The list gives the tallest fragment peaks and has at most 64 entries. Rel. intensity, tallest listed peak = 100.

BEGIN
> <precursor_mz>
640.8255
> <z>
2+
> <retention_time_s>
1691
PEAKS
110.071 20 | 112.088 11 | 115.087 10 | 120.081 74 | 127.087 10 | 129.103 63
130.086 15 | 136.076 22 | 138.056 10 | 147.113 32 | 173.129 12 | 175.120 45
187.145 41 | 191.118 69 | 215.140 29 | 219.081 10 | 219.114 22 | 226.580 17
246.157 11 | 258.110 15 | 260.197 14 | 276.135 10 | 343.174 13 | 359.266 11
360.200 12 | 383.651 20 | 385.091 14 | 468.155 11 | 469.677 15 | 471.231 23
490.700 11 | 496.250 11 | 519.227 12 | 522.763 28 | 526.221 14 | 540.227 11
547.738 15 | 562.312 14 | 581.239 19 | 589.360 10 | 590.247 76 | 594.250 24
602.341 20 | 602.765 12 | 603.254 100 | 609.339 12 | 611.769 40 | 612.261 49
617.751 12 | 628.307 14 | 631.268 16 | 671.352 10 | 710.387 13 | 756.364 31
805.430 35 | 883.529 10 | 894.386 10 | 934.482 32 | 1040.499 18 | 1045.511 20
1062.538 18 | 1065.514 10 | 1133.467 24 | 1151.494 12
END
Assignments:
  147.11 y1 +K
  260.20 y2 +L
  359.27 y3 +V
  589.36 y5 +TE
  805.43 y7 +SE
  934.48 y8 +E
  1062.54 y9 +Q
  219.11 b2 +AF
  129.10 y1-H2O
  130.09 y1-NH3
  1045.51 y9-NH3
  522.76 y9-H2O²⁺
  191.12 a2
  120.08 imm F
Putative peptide: AFQESETEVLK
Confidence in the match: almost certain
Mods: none
Bond coverage: 7 of 10
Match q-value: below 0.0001
Measured neutral mass: 1279.636 Da
Probable second peptide in the scan: ELDNTTLYASR, 2+, precursor 641.82. Ions: y1 175.12, y4 496.25, y5 609.34, y6 710.39, y9 1040.50

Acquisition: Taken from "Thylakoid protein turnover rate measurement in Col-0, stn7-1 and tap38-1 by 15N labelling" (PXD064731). The specimen is from Arabidopsis thaliana. Recorded for this sample: strain: Col-0; genotype: wild type; treatment: 15N metabolic labelling. Digestion of the proteins employed trypsin. Recorded with HCD fragmentation (instrument: Orbitrap Exploris 240).